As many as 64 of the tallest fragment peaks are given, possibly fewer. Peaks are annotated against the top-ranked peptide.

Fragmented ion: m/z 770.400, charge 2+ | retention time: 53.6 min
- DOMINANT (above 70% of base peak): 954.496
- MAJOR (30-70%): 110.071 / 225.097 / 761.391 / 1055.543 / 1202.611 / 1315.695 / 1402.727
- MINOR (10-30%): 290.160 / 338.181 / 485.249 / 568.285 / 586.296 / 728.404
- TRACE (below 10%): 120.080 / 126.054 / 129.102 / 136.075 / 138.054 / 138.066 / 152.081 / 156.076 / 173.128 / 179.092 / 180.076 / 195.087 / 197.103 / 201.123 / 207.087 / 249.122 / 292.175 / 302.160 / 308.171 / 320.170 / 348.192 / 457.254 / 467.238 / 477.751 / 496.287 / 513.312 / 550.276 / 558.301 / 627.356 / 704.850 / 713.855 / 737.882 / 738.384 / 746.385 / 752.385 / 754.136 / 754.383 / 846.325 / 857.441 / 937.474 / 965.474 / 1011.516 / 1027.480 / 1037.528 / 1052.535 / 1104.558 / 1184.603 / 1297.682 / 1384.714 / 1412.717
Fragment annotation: 110.071 Imm-H, 120.080 Imm-F, 173.128 internal SI-CO, 197.103 a2, 201.123 internal SI, 207.087 b2-H2O, 225.097 b2, 249.122 internal FT, 320.170 b3-H2O, 338.181 b3, 348.192 internal SIF, 457.254 a4, 467.238 b4-H2O, 477.751 y9++, 485.249 b4, 496.287 y5-NH3, 513.312 y5, 558.301 a5, 568.285 b5-H2O, 586.296 b5, 627.356 y6, 704.850 b13++, 728.404 y7, 761.391 parent-H2O++, 857.441 y8, 937.474 y9-NH3, 954.496 y9, 1027.480 b9, 1037.528 y10-H2O, 1055.543 y10, 1184.603 y11-H2O, 1202.611 y11, 1297.682 y12-H2O, 1315.695 y12, 1384.714 y13-H2O, 1402.727 y13
Best match: HSIFTPETNPRAGL (confidence 99%)
Elemental formula: C68H106N20O21; Theoretical neutral mass: 1538.7841 Da; Matched intensity: 85%; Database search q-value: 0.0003; Source protein: Plasminogen (PLG, P00747); Residues: 513-526; Observed mass: 1538.785 Da; Order not fixed by the main ion series: P10-G13

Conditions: Taxon: Homo sapiens. Peptides analyzed as is, no protease digest. MS/MS on LTQ Orbitrap, fragmentation by HCD.